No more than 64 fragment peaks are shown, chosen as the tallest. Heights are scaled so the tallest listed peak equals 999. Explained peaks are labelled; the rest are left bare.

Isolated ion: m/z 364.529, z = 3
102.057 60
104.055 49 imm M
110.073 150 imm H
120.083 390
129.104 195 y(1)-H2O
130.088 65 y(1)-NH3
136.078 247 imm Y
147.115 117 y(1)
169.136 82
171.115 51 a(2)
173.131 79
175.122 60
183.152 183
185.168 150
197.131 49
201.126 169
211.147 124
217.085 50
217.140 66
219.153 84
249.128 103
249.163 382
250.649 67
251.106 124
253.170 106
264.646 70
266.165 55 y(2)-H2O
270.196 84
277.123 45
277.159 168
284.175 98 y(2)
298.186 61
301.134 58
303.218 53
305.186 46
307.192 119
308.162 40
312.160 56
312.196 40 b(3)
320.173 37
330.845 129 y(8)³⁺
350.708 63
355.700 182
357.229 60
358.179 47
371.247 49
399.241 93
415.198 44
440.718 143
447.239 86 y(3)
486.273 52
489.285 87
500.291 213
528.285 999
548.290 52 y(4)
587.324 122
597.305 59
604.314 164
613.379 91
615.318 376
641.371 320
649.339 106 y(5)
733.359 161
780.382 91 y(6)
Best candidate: TPLMTTYHK (prob. 0.90)
Calculated monoisotopic mass: 1090.5481 Da; Intensity explained: 19%; Bonds covered: 7 of 8; Source protein: Tyrosine recombinase XerC (xerC, A0A5F0MRT4); Species: Carnobacterium divergens; Order not fixed by the main ion series: P2-L3

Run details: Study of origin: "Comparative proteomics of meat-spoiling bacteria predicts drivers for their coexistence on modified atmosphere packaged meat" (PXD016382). The sample: material: bacterial cells; medium: meat simulation medium; time: exponential growth phase. Cleavage enzyme: trypsin. Note that the data were acquired on Q Exactive HF-X with HCD fragmentation.